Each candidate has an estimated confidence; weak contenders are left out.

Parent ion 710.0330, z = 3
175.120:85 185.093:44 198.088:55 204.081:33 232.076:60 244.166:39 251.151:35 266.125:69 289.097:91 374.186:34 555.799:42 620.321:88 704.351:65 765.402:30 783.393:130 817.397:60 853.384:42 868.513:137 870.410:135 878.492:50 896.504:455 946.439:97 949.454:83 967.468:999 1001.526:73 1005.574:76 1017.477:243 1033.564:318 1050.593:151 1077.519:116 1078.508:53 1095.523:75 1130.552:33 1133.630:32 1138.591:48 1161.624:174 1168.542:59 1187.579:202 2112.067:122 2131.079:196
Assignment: EMGVRPLIHQPSYSMINR - 90%
Theoretical neutral mass: 2127.0717 Da
Precursor error: +2.5 ppm
Explained intensity: 64%
Bond coverage: 6 of 17
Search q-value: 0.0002
Protein match: L-glyceraldehyde 3-phosphate reductase (gpr2, A0ABY3Z027)
Protein's organism: Streptomyces rimosus
Interpreted peaks: y1 at 175.120, int PS at 185.093, int IH at 251.151, int HQ at 266.125, y5 at 620.321, precursor-NH3(3+) at 704.351, y7-NH3 at 853.384, a8 at 868.513, y7 at 870.410, b8-H2O at 878.492, b8 at 896.504, y8-H2O at 949.454, y8 at 967.468, a9 at 1005.574, b9 at 1033.564, y9-H2O at 1077.519, y9-NH3 at 1078.508, y9 at 1095.523, a10 at 1133.630, b10 at 1161.624

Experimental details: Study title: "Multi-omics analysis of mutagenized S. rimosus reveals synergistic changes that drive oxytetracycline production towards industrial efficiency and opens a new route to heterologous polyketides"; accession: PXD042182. The material is from Streptomyces rimosus subsp. rimosus. The proteins had been digested by trypsin. Note that the instrument was Q Exactive HF. Peaks come from MaxQuant's processed lists, in which most multiply charged fragments are given as 1+.